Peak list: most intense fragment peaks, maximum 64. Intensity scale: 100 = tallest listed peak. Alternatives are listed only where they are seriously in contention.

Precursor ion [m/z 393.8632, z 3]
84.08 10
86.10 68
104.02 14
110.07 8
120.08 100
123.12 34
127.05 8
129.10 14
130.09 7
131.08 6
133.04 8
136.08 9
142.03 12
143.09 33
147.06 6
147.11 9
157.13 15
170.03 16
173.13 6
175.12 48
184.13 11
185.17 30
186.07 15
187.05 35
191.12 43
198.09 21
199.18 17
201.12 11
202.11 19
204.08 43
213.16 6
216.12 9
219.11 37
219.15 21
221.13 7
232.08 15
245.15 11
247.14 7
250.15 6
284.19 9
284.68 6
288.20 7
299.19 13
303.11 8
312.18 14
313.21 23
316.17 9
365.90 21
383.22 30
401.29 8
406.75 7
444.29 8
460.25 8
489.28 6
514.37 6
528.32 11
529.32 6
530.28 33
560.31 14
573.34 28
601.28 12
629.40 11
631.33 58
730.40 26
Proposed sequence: GC(+71.04)AFVTFAHR
Chance of being right: 0.75
Observed mass: 1178.568 Da
Fragment ions: 110.07 (immonium H), 120.08 (immonium F), 175.12 (y1+), 204.08 (a2+), 232.08 (b2+), 303.11 (b3+), 312.18 (y2+), 316.17 (y5++), 383.22 (y3+), 530.28 (y4+), 631.33 (y5+), 730.40 (y6+)

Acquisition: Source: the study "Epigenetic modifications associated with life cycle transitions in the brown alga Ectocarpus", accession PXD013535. This sample is of Ectocarpus siliculosus origin. Conditions of this sample: strain: Ec32; material: histones from isolated nuclei; extract: acid-extracted histones, SDS-PAGE gel band, protease digest. The protease used was trypsin. Instrument used: Q Exactive HF-X. Fragmentation used: HCD.